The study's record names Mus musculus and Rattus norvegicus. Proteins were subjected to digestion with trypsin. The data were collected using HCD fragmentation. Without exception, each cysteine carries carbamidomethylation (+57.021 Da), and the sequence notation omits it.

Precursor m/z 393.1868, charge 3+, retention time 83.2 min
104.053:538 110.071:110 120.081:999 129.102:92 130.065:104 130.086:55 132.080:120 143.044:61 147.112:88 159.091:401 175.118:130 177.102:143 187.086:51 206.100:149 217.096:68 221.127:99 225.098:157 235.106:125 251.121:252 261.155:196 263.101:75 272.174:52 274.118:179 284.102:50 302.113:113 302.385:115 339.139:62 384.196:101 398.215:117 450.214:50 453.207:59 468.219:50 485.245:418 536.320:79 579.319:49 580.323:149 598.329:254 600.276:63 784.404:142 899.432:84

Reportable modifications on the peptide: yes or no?
The answer is no.

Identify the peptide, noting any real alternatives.
MFDWISHNK
Match confidence: firm
Other possibilities: none close

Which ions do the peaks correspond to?
147.112 [y1], 261.155 [y2], 398.215 [y3], 485.245 [y4], 598.329 [y5], 784.404 [y6], 899.432 [y7], 129.102 [y1-18], 130.086 [y1-17], 468.219 [y4-17], 580.323 [y5-18], 384.196 [y6-17(2+)], 251.121 [a2], 225.098 [internal SH], 235.106 [internal FD-28], 263.101 [internal FD], 274.118 [internal DW-28], 302.113 [internal DW], 339.139 [internal SHN], 104.053 [imm M], 110.071 [imm H], 120.081 [imm F], 159.091 [imm W]

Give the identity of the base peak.
m/z: 120.081 | Ion: imm F | Description: the immonium ion of phenylalanine

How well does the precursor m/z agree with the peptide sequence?
The theoretical m/z is 393.1868, which gives an error of 0.0 ppm.

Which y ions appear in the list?
y1, y2, y3, y4, y5, y6 and y7.